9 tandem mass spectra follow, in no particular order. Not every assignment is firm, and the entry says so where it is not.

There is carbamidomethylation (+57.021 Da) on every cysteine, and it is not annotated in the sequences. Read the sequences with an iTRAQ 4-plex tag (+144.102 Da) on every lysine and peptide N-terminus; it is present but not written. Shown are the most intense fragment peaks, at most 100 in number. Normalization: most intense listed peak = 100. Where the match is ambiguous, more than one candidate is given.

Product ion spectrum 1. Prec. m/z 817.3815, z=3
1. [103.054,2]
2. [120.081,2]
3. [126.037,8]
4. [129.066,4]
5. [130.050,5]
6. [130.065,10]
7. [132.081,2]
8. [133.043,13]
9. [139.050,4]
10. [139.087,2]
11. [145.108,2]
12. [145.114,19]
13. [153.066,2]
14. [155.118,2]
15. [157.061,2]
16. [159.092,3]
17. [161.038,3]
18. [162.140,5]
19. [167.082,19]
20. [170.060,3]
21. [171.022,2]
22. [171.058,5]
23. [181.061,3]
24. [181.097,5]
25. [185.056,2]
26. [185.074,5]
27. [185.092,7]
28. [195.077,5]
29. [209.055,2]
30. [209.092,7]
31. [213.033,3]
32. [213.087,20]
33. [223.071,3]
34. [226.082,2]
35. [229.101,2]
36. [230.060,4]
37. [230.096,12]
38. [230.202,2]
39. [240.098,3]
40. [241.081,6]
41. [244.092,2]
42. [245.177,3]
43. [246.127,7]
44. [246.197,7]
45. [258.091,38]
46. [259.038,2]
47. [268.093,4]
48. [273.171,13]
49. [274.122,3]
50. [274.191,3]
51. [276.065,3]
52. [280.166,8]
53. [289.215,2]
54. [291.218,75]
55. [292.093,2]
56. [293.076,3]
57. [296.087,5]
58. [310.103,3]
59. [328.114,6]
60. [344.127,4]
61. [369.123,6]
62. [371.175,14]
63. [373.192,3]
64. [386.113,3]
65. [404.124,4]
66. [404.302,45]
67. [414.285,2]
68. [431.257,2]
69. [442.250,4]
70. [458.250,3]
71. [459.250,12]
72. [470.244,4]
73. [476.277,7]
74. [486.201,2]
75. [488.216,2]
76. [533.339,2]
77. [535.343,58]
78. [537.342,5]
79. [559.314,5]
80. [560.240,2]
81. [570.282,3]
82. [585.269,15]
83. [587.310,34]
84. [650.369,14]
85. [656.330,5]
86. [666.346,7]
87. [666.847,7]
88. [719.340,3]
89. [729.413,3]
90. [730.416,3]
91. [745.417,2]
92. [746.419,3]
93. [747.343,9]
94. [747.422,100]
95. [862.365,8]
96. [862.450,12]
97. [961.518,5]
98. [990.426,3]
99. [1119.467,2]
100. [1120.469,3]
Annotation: 291.218 = y1 +K, 404.302 = y2 +I, 535.343 = y3 +M, 650.369 = y4 +D, 747.422 = y5 +P, 862.450 = y6 +D, 961.518 = y7 +V, 666.346 = y10²⁺ +PCL, 273.171 = b1 +Q, 459.250 = b2 +W, 587.310 = b3 +Q, 747.343 = b4 +C, 862.365 = b5 +D, 990.426 = b6 +Q, 1119.467 = b7 +E, 274.191 = y1-NH3, 729.413 = y5-H2O, 570.282 = b3-NH3, 245.177 = a1, 431.257 = a2, 559.314 = a3, 719.340 = a4, 185.092 = DP-CO internal, 213.087 = DP internal, 230.096 = PC-CO internal, 244.092 = DQ internal, 246.127 = CL-CO internal, 258.091 = PC internal, 274.122 = CL internal, 276.065 = CD internal, 328.114 = DPD internal, 344.127 = PDM internal, 371.175 = PCL internal, 373.192 = CLV internal, 404.124 = QCD internal, 470.244 = PCLV internal, 488.216 = CLVD internal, 585.269 = PCLVD internal, 133.043 = imm. C(cam), 159.092 = imm. W, 666.847 = y10²⁺ 13C
Assignment: QWQCDQEPCLVDPDMIK, confident
Mods: only the fixed ones
Molecular formula: C99[13C]6H164N26[15N]2O33S3
Explained intensity: 71%
Neutral mass: 2449.123 Da

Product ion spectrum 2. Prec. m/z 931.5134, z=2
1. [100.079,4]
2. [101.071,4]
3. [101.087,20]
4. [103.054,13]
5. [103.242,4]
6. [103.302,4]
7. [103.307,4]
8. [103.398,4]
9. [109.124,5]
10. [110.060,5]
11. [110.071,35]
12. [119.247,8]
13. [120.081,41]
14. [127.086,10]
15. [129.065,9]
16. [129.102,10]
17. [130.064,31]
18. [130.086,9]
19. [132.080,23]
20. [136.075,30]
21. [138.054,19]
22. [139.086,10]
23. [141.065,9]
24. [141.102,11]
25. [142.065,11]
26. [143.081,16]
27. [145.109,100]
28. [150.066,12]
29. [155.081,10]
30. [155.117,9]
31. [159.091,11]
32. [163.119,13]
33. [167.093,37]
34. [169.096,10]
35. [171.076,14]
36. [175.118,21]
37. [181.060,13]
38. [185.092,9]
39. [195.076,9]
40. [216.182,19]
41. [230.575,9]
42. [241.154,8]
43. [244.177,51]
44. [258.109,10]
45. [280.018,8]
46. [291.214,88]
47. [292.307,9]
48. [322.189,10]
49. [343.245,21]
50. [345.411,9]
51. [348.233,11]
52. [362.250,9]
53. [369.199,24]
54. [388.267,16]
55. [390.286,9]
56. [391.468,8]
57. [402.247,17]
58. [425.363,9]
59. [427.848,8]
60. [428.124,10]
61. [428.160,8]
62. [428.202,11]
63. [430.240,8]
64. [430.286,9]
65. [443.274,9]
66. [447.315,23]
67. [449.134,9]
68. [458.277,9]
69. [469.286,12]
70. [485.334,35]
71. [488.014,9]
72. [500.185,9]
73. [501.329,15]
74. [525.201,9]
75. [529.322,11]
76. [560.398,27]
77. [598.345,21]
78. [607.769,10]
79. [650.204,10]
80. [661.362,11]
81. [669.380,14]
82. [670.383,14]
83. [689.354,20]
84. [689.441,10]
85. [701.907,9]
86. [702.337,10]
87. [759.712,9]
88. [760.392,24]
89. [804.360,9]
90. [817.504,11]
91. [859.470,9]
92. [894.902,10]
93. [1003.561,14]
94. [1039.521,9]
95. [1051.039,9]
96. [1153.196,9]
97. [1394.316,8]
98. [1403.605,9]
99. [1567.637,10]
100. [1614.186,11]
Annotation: 291.214 = y1 +K, 447.315 = y2 +R, 560.398 = y3 +L, 689.441 = y4 +E, 817.504 = y5 +Q, 1003.561 = y7 +GE, 244.177 = b1 +V, 343.245 = b2 +V, 529.322 = b3 +W, 689.354 = b4 +C, 760.392 = b5 +A, 430.286 = y2-NH3, 216.182 = a1, 501.329 = a3, 661.362 = a4, 101.071 = imm. Q, 159.091 = imm. W, 145.109 = tag ion
Assignment: VVWCAVGEQELRK, confident
Mods: only the fixed ones
Molecular formula: C77[13C]6H136N22[15N]2O22S
Explained intensity: 32%
Neutral mass: 1861.012 Da

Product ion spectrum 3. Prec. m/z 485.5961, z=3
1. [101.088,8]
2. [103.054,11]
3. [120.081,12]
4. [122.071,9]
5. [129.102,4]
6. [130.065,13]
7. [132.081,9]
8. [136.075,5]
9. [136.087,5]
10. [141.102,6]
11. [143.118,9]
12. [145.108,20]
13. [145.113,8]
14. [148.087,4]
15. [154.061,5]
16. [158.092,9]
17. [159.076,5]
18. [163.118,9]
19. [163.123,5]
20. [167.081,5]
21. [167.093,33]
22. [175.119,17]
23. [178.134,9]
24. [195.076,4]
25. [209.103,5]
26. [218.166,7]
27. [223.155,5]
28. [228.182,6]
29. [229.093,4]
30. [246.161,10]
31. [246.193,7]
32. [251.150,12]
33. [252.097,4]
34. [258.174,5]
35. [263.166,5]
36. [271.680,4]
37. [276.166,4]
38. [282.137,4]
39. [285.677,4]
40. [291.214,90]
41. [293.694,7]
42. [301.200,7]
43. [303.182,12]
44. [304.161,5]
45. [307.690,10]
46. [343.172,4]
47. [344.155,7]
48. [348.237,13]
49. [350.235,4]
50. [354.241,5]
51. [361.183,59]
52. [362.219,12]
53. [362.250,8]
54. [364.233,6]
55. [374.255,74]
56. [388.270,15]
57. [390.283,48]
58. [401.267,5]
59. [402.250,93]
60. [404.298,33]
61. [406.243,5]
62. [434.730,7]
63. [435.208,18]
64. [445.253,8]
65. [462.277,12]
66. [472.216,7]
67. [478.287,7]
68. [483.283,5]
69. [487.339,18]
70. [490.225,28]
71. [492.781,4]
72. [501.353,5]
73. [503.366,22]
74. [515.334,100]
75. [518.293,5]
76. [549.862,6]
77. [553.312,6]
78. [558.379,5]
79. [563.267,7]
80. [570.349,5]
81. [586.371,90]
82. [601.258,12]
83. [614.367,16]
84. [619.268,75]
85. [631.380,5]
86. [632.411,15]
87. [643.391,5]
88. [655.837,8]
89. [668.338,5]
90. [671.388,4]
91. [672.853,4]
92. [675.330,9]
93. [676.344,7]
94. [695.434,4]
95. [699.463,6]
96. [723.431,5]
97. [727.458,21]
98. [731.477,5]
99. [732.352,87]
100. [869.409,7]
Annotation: 175.119 = y1 +R, 675.330 = y6, 732.352 = y7 +G, 869.409 = y8 +H, 435.208 = y8²⁺, 586.371 = b4, 723.431 = b5 +H, 362.219 = b5²⁺, 158.092 = y1-NH3, 145.108 = tag ion
Assignment: LLQSHGADTNVR, doubtful
Neutral mass: 1453.766 Da

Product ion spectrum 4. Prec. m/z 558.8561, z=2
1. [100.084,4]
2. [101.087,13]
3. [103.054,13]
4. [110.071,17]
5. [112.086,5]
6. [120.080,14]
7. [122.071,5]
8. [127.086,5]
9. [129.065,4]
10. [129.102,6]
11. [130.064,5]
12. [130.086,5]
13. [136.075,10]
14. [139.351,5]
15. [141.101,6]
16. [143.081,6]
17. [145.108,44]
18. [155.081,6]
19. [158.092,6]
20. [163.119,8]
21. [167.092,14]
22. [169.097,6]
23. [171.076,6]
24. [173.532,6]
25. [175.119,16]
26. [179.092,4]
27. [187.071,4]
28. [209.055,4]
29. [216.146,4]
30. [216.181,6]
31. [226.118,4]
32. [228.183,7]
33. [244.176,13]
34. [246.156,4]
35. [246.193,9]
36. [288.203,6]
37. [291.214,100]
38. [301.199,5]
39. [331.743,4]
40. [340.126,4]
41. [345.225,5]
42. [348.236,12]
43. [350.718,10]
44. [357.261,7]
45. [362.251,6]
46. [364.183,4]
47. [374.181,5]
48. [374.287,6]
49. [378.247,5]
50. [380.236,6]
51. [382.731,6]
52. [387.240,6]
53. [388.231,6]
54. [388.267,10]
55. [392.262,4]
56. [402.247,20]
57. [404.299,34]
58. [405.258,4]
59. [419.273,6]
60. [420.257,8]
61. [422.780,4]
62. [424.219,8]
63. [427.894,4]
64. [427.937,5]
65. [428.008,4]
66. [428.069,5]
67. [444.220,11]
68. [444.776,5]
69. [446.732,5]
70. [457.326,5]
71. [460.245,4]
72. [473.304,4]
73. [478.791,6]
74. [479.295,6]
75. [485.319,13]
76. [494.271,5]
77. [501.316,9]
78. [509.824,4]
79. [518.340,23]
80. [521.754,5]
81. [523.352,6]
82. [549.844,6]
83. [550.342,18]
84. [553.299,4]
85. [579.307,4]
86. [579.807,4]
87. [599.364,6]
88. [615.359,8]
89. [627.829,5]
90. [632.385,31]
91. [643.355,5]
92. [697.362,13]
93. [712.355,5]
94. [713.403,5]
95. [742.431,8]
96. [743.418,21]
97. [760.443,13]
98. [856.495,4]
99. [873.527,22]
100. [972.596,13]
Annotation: 291.214 = y1 +K, 404.299 = y2 +L, 518.340 = y3 +N, 632.385 = y4 +N, 760.443 = y5 +Q, 873.527 = y6 +I, 244.176 = b1 +V, 357.261 = b2 +I, 485.319 = b3 +Q, 599.364 = b4 +N, 713.403 = b5 +N, 501.316 = y3-NH3, 615.359 = y4-NH3, 743.418 = y5-NH3, 856.495 = y6-NH3, 216.181 = a1, 457.326 = a3, 549.844 = precursor-H2O²⁺, 550.342 = precursor-NH3²⁺, 145.108 = tag ion
Assignment: VIQNNLK, confident
Mods: only the fixed ones
Molecular formula: C44[13C]6H89N13[15N]2O13
Explained intensity: 42%
Neutral mass: 1115.698 Da

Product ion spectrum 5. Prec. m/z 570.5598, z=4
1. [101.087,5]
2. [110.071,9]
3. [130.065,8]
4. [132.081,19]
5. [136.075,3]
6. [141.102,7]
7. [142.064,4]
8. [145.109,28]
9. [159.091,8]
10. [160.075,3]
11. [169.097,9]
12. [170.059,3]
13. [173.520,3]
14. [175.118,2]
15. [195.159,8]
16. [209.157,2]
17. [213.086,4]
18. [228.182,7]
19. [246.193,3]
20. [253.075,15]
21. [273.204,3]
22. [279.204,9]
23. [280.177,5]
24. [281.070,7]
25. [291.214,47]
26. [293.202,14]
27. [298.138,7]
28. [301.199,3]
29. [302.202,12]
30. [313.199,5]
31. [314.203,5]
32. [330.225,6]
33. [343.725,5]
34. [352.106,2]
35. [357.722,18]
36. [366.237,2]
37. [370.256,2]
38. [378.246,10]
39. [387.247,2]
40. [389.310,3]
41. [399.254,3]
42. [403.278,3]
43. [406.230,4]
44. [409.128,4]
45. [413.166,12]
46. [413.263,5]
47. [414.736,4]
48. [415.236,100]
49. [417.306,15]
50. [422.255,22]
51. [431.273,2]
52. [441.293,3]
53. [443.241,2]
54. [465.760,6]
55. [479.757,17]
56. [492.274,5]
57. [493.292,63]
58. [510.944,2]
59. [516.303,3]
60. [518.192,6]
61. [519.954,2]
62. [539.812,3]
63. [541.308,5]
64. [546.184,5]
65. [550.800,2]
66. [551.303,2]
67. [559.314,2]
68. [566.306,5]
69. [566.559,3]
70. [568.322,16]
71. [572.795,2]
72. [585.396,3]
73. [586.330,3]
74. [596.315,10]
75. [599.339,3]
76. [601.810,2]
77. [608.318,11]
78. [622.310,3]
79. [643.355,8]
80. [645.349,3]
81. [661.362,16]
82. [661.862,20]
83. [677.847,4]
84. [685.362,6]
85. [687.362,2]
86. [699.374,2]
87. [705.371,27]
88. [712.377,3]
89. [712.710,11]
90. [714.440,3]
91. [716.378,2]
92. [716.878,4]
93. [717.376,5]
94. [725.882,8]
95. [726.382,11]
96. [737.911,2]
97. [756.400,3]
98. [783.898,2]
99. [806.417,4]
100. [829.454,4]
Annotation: 291.214 = y1 +K, 422.255 = y2 +M, 493.292 = y3 +A, 608.318 = y4 +D, 705.371 = y5 +P, 806.417 = y6 +T, 539.812 = y7²⁺ +K, 568.322 = y8²⁺ +G, 661.362 = y9²⁺ +W, 725.882 = y10²⁺ +E, 417.306 = b1 +K, 209.157 = b1²⁺, 585.396 = b3 +PA, 293.202 = b3²⁺, 714.440 = b4 +E, 357.722 = b4²⁺, 415.236 = b5²⁺ +D, 479.757 = b6²⁺ +E, 572.795 = b7²⁺ +W, 596.315 = b12³⁺, 273.204 = y1-H2O, 687.362 = y5-H2O, 559.314 = y8-H2O²⁺, 716.878 = y10-H2O²⁺, 717.376 = y10-NH3²⁺, 406.230 = b5-H2O²⁺, 389.310 = a1, 566.306 = precursor-NH3⁴⁺, 141.102 = PA-CO internal, 169.097 = PA internal, 213.086 = PD internal, 298.138 = PAE internal, 330.225 = GK internal, 413.166 = PAED internal, 413.263 = GKT-H2O internal, 431.273 = GKT internal, 516.303 = WGK internal, 586.330 = KTPD internal, 645.349 = EWGK internal, 159.091 = imm. W, 145.109 = tag ion, 566.559 = precursor-NH3⁴⁺ 13C, 661.862 = y9²⁺ 13C, 726.382 = y10²⁺ 13C
Assignment: KPAEDEWGKTPDAMK, confident
Mods: only the fixed ones
Molecular formula: C90[13C]12H163N23[15N]4O29S
Explained intensity: 67%
Neutral mass: 2278.210 Da

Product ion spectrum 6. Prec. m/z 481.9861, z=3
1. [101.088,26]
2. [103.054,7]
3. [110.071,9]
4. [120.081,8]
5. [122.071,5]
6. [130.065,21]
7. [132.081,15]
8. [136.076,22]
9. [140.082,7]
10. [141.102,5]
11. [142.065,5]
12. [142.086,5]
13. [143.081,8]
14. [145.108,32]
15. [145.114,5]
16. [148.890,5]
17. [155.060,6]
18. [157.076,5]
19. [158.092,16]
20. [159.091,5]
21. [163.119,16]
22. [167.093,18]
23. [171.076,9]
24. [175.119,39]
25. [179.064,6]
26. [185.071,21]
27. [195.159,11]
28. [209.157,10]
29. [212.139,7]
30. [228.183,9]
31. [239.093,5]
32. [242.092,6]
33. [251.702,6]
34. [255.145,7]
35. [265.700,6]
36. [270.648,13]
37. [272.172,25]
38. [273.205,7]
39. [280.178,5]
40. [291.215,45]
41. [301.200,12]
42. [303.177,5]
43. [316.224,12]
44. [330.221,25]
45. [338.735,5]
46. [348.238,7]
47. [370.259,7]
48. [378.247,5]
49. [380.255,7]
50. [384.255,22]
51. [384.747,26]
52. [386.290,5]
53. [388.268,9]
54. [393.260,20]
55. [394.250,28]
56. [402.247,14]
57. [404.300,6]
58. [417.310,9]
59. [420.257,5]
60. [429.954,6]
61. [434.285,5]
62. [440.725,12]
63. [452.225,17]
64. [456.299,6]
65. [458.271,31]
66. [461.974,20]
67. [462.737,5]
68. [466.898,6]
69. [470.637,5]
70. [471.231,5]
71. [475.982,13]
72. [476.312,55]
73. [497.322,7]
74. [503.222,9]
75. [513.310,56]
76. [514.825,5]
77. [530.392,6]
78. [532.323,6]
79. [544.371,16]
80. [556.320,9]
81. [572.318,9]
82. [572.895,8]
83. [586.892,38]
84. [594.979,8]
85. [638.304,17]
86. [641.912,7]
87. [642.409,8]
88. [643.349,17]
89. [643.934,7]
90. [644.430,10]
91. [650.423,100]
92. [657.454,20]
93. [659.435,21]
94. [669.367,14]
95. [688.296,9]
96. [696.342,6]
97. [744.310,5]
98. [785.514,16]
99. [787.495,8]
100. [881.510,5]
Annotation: 175.119 = y1 +R, 272.172 = y2 +P, 544.371 = y3 +K, 657.454 = y4 +L, 785.514 = y5 +Q, 393.260 = y5²⁺, 417.310 = b1 +K, 209.157 = b1²⁺, 530.392 = b2 +L, 265.700 = b2²⁺, 659.435 = b3 +E, 330.221 = b3²⁺, 787.495 = b4 +Q, 394.250 = b4²⁺, 586.892 = b6²⁺ +LK, 158.092 = y1-NH3, 255.145 = y2-NH3, 384.747 = y5-NH3²⁺, 642.409 = b3-NH3, 475.982 = precursor-H2O³⁺, 476.312 = precursor-NH3³⁺, 145.108 = tag ion
Assignment: KLEQLKPR, confident
Mods: only the fixed ones
Molecular formula: C57[13C]9H118N17[15N]3O15
Explained intensity: 33%
Neutral mass: 1442.936 Da

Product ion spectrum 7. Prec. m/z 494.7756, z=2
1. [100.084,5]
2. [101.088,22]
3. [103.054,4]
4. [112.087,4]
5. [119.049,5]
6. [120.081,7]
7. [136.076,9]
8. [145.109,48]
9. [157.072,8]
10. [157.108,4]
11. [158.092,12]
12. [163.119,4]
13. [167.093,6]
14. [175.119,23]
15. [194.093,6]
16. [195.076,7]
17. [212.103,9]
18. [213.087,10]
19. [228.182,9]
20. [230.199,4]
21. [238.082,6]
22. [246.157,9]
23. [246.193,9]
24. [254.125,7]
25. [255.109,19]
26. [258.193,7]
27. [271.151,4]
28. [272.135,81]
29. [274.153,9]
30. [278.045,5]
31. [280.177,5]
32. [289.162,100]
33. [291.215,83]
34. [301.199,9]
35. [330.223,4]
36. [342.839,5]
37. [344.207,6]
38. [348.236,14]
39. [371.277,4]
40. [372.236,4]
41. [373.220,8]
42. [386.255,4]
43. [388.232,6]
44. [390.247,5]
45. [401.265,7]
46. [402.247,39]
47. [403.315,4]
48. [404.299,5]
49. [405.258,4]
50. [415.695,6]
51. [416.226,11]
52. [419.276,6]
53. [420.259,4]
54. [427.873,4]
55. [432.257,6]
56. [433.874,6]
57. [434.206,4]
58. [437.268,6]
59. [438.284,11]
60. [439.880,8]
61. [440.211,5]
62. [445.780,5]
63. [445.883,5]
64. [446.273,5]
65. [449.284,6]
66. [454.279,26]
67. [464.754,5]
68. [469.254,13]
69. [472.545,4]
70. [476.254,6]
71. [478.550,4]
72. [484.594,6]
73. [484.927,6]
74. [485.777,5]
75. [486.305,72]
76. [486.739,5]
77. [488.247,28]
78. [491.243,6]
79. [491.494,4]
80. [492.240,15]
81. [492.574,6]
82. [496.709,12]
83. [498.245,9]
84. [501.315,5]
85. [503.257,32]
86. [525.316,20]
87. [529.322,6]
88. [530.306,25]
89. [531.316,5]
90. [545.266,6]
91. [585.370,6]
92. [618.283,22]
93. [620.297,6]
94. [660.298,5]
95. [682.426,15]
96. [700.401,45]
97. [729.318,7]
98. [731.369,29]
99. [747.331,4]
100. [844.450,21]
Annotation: 175.119 = y1 +R, 289.162 = y2 +N, 503.257 = y4 +VD, 618.283 = y5 +D, 731.369 = y6 +L, 258.193 = b1 +L, 371.277 = b2 +L, 486.305 = b3 +D, 585.370 = b4 +V, 700.401 = b5 +D, 157.108 = y1-H2O, 158.092 = y1-NH3, 271.151 = y2-H2O, 272.135 = y2-NH3, 230.199 = a1, 485.777 = precursor-H2O²⁺, 112.087 = imm. R-NH3, 145.109 = tag ion
Assignment: LLDVDNR, fairly confident
Mods: only the fixed ones
Molecular formula: C39[13C]3H73N12[15N]O14
Explained intensity: 40%
Neutral mass: 987.537 Da

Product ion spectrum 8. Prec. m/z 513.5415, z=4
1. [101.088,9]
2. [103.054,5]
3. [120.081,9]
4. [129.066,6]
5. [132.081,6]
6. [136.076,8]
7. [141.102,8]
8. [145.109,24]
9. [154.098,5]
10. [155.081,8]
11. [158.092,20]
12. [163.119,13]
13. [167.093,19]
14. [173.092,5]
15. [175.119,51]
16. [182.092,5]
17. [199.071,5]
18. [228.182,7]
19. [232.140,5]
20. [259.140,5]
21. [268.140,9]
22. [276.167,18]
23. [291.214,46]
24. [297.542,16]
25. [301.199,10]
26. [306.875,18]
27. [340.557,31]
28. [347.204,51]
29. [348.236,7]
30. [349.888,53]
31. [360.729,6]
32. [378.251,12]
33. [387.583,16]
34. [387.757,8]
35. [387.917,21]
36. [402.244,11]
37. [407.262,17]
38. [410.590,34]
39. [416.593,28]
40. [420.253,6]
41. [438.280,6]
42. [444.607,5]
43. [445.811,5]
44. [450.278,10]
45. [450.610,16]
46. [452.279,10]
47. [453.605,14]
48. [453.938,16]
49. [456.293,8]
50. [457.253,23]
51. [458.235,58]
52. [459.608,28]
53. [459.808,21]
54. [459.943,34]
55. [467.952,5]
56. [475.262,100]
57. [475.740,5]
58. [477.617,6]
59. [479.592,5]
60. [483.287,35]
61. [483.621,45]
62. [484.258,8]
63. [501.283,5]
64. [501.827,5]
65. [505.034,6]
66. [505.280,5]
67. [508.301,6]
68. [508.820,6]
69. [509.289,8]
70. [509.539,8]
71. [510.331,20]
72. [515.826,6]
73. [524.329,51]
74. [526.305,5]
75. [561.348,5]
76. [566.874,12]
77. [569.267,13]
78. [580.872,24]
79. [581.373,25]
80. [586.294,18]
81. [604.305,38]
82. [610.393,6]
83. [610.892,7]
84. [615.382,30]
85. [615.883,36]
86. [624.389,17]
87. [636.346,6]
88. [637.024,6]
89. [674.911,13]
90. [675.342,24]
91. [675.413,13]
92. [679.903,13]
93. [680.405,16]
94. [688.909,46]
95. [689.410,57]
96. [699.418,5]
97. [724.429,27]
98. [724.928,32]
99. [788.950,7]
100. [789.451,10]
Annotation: 175.119 = y1 +R, 276.167 = y2 +T, 347.204 = y3 +A, 475.262 = y4 +Q, 604.305 = y5 +E, 675.342 = y6 +A, 459.808 = b4²⁺, 306.875 = b4³⁺, 524.329 = b5²⁺ +E, 349.888 = b5³⁺, 580.872 = b6²⁺ +L, 387.583 = b6³⁺, 624.389 = b7²⁺ +S, 416.593 = b7³⁺, 688.909 = b8²⁺ +E, 459.608 = b8³⁺, 724.429 = b9²⁺ +A, 483.287 = b9³⁺, 788.950 = b10²⁺ +E, 526.305 = b10³⁺, 158.092 = y1-NH3, 259.140 = y2-NH3, 457.253 = y4-H2O, 458.235 = y4-NH3, 586.294 = y5-H2O, 615.382 = b7-H2O²⁺, 679.903 = b8-H2O²⁺, 509.289 = precursor-NH3⁴⁺, 155.081 = AT-H2O internal, 173.092 = AT internal, 145.109 = tag ion, 387.917 = b6³⁺ 13C, 459.943 = b8³⁺ 13C, 483.621 = b9³⁺ 13C, 509.539 = precursor-NH3⁴⁺ 13C, 581.373 = b6²⁺ 13C, 615.883 = b7-H2O²⁺ 13C, 680.405 = b8-H2O²⁺ 13C, 689.410 = b8²⁺ 13C, 724.928 = b9²⁺ 13C, 789.451 = b10²⁺ 13C
Assignment: TKKQELSEAEQATR, confident
Mods: only the fixed ones
Molecular formula: C78[13C]9H151N24[15N]3O29
Explained intensity: 66%
Neutral mass: 2050.137 Da

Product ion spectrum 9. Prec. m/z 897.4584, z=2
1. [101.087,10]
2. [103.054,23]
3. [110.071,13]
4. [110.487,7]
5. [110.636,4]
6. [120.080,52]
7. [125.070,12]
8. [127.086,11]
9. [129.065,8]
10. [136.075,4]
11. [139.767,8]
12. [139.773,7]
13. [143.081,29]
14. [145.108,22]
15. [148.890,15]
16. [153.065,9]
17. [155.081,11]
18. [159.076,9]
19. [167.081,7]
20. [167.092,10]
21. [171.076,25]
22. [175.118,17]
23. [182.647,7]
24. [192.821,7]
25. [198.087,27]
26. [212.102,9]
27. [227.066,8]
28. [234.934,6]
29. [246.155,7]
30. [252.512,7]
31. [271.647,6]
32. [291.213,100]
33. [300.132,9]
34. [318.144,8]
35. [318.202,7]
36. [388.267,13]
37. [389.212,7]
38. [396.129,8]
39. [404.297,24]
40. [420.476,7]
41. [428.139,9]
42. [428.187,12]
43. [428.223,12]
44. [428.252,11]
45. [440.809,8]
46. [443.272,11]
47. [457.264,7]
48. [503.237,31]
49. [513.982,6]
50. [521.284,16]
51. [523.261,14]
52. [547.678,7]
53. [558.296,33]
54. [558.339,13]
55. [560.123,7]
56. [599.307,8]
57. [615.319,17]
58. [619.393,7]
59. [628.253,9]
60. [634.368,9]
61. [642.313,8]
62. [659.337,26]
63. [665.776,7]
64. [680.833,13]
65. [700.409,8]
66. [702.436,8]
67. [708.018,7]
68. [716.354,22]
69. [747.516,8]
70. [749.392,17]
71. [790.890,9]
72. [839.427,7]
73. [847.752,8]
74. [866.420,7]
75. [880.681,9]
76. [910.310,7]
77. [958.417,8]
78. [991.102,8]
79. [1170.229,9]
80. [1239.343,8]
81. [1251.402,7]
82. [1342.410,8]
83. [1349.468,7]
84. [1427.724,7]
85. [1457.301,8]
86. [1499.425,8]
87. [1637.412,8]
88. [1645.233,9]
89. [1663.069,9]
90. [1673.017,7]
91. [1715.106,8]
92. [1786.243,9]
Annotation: 175.118 = y1 +R, 503.237 = y4 +PCA, 659.337 = y5 +R, 523.261 = y9²⁺, 246.155 = b1 +T, 521.284 = b3 +FQ, 634.368 = b4 +L, 749.392 = b5 +D, 642.313 = y5-NH3, 120.080 = imm. F, 145.108 = tag ion
Assignment: TFQLDTAVDRPCAR, confident
Mods: only the fixed ones
Molecular formula: C73[13C]3H124N23[15N]O24S
Explained intensity: 20%
Neutral mass: 1792.902 Da

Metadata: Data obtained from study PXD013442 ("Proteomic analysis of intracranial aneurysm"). Taxonomy: Homo sapiens. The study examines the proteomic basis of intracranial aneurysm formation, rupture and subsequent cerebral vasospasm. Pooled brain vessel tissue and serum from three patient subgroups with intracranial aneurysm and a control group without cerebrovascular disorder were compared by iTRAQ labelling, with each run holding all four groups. Sample details: material: brain vessel tissue; groups in itraq mix: control and three intracranial aneurysm subgroups (pooled). Enzyme: trypsin. How were the spectra acquired? On LTQ Orbitrap, using HCD.